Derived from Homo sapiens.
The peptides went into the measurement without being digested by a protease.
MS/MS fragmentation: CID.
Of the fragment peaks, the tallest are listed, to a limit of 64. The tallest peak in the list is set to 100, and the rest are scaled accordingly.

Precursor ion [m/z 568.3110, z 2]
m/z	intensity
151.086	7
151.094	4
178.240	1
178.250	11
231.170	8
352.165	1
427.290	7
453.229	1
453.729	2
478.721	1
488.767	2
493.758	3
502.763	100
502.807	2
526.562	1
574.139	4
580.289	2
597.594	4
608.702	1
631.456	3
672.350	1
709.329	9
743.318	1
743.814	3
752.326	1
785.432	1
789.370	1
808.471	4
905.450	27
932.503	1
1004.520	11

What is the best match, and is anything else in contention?
FRFEEPVVL
Confidence in the match: confident

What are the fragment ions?
y2 (231.170); y4 (427.290); b7 2+ (453.229); b8-H2O 2+ (493.758); b8 2+ (502.763); b4 (580.289); b5 (709.329); b7 (905.450); b8 (1004.520)

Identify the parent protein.
Neurogenic locus notch homolog protein 1 (NOTCH1, P46531), residues 1823 to 1831.

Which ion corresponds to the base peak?
mz=502.763; ion=b8 2+; description=the first 8 residues (FRFEEPVV), charge 2+

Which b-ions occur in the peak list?
b4, b5, b7 and b8.

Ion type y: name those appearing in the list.
y2 and y4.